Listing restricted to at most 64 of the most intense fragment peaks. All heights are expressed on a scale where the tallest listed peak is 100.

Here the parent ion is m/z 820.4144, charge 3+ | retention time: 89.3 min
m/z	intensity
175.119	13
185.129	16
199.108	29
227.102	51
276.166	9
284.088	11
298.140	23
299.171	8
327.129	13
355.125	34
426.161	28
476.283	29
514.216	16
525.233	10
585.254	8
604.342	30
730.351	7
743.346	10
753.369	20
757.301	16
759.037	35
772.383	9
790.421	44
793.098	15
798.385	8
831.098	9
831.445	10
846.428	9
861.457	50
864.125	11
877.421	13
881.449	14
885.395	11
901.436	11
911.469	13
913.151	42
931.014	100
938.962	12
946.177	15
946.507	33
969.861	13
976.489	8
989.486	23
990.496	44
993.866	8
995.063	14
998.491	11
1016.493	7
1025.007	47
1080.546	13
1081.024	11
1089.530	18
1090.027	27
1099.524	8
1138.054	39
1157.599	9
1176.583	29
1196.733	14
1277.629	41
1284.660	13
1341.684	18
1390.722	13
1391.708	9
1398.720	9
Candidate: ALPEATDAGDKITWEAWQSLTR
ID confidence: 99%
Other candidates: none in contention
Formula: C109H167N29O36 | Theoretical neutral mass: 2458.2129 Da | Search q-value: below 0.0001 | Protein: Reverse transcriptase domain-containing protein (Pden_0447, A1AZ67) | Residues: 866-887 | Protein's organism: Paracoccus denitrificans | Stretches of unproven order: A1-L2, A8-K11, S19-L20
Fragment assignments:
175.119	13	y1
185.129	16	b2
199.108	29	?
227.102	51	?
276.166	9	y2
284.088	11	?
298.140	23	internal PEA
299.171	8	?
327.129	13	?
355.125	34	?
426.161	28	?
476.283	29	y4
514.216	16	internal PEATD
525.233	10	?
585.254	8	internal PEATDA
604.342	30	y5
730.351	7	?
743.346	10	?
753.369	20	?
757.301	16	?
759.037	35	y20^3+
772.383	9	?
790.421	44	y6
793.098	15	?
798.385	8	?
831.098	9	?
831.445	10	?
846.428	9	?
861.457	50	y7
864.125	11	?
877.421	13	?
881.449	14	y15^2+
885.395	11	?
901.436	11	?
911.469	13	?
913.151	42	?
931.014	100	?
938.962	12	y16^2+
946.177	15	?
946.507	33	?
969.861	13	?
976.489	8	?
989.486	23	y17^2+
990.496	44	y8
993.866	8	?
995.063	14	?
998.491	11	?
1016.493	7	y18-17^2+
1025.007	47	y18^2+
1080.546	13	?
1081.024	11	?
1089.530	18	y19^2+
1090.027	27	y19^2+ iso1
1099.524	8	?
1138.054	39	y20^2+
1157.599	9	?
1176.583	29	y9
1196.733	14	?
1277.629	41	y10
1284.660	13	?
1341.684	18	?
1390.722	13	y11
1391.708	9	?
1398.720	9	?

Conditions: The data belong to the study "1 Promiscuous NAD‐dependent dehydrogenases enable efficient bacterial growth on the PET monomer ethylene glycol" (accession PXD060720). The sample comes from Paracoccus denitrificans SD1. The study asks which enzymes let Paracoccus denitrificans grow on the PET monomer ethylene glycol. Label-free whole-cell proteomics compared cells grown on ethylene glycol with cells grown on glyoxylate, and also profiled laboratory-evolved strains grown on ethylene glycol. Cleavage enzyme: trypsin. Peptides were fragmented with HCD and the spectra were recorded on Orbitrap Exploris 480.